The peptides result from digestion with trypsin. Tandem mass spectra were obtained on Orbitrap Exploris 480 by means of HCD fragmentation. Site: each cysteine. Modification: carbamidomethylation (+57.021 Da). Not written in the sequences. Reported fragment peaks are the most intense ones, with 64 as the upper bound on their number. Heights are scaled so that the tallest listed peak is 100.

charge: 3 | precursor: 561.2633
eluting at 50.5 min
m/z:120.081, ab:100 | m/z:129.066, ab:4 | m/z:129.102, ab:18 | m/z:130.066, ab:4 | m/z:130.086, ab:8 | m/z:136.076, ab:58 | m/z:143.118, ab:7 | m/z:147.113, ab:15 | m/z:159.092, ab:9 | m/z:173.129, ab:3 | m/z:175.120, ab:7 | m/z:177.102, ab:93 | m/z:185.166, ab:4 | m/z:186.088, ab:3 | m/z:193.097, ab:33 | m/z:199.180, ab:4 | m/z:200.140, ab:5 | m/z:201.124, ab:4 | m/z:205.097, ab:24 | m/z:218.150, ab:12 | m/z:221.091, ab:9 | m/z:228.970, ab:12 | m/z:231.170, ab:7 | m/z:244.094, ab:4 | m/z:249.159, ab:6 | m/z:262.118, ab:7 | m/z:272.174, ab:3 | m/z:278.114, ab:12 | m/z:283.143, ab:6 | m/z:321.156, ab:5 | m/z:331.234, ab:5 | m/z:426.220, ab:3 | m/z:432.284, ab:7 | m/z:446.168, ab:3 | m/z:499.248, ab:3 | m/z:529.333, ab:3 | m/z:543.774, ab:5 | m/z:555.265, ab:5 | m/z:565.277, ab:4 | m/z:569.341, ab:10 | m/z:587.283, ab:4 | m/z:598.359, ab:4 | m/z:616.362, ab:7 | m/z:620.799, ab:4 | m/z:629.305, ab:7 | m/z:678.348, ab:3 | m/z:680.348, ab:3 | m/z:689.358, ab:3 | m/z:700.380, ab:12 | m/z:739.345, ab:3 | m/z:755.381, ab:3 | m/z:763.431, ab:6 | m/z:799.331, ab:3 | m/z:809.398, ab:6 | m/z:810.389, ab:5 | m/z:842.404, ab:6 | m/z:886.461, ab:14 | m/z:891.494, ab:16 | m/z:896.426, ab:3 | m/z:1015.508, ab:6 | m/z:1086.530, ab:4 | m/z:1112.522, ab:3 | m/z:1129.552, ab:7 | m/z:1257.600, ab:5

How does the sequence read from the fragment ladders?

Precursor m/z = 561.2633, charge = 3+, neutral mass = 1680.768 Da.

Take water plus a proton (19.018) as the start and read the y series from the C-terminus:
y1 147.113: +128.095 = K
y2 218.150: +71.037 = A
y3 331.234: +113.084 = L/I
y4 432.284: +101.050 = T
y5 569.341: +137.057 = H
y6 700.380: +131.039 = M
y7 886.461: +186.081 = W
y8 1015.508: +129.047 = E
y9 1129.552: +114.044 = N
y 1257.600: +128.048 = a gap consistent with Q, or A + G
Whole peptide (MH+) minus the last y ion: 424.18 = a gap of unknown composition

Reading from the N-terminal end, the b series starts at a proton (1.007):
b2 205.097: +204.090 = a gap consistent with F + G
b3 262.118: +57.021 = G

Between the cleavages of b 262.118 and y 1257.600, by the precursor mass: 163.06 = Y

Partial sequence: <gap 204.090>GY<gap 128.048>NEWMHTLAK. Each L may be isoleucine.

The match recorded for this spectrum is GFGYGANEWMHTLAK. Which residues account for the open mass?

GF accounts for the 204.090 gap (calc. 204.090).
GA accounts for the 128.048 gap (calc. 128.059).
Whole peptide: calculated 1680.772 Da, measured 1680.768.

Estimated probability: 99%
Ions assigned:
120.081 → imm. F
177.102 → a2
136.076 → imm. Y
193.097 → internal-GY-CO
205.097 → b2
129.102 → y1-H2O
147.113 → y1
886.461 → y7
700.380 → y6
218.150 → y2
278.114 → internal-GYG
569.341 → y5
221.091 → internal-GY
159.092 → imm. W
130.086 → y1-NH3
432.284 → y4
1129.552 → y9
629.305 → y11^2
262.118 → b3
1015.508 → y8
1257.600 → y11
200.140 → y2-H2O
331.234 → y3
555.265 → p-H2O^3
244.094 → internal-NE
565.277 → y9^2
129.066 → internal-GA
620.799 → y11-NH3^2
201.124 → y2-NH3
499.248 → y8-H2O^2
1112.522 → y9-NH3
739.345 → y13^2
186.088 → internal-AN